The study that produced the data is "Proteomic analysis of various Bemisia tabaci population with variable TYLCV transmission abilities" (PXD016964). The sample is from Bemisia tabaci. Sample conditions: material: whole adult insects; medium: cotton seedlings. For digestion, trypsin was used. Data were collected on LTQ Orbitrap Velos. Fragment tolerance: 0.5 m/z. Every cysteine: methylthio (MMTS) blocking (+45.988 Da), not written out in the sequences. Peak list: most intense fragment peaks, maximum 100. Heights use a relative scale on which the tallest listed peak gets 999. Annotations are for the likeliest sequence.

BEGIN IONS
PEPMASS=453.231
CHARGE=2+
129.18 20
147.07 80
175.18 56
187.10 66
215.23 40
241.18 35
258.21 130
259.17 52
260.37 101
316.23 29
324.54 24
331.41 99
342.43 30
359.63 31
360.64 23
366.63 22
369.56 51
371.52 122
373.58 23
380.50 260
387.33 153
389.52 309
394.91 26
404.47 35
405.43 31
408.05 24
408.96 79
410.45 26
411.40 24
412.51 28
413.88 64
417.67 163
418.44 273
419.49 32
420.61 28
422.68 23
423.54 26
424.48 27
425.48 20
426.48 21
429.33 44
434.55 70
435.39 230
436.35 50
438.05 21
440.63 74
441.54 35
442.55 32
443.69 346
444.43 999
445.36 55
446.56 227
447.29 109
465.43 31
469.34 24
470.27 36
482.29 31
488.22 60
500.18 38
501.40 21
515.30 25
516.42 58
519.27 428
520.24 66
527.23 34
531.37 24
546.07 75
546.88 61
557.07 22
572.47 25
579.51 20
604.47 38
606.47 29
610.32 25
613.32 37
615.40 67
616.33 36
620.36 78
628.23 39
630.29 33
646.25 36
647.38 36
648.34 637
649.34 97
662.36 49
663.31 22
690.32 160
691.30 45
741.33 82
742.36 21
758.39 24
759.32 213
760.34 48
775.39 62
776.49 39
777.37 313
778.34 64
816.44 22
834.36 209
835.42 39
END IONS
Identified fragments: 147.07 = y1 | 258.21 = b3 | 260.37 = y5^2 or y2 | 331.41 = y3 | 389.52 = y7^2 | 417.67 = y8^2 | 444.43 = prec-18^2 | 470.27 = b5-18 | 488.22 = b5 | 519.27 = y5 | 520.24 = y5 iso1 | 628.23 = b7-18 | 630.29 = y6-18 | 646.25 = b7 | 648.34 = y6 | 649.34 = y6 iso1 | 741.33 = b8-18 | 742.36 = b8-18 iso1 | 759.32 = b8 | 777.37 = y7 | 778.34 = y7 iso1 | 834.36 = y8 | 835.42 = y8 iso1
Likeliest peptide: AGEETSALK
P(correct): 0.99
Close rivals: none
Molecular formula: C37H64N10O16
Monoisotopic mass: 904.4502 Da
Intensity explained: 49%
Bond coverage: 8 of 8
Protein's organism: Bemisia tabaci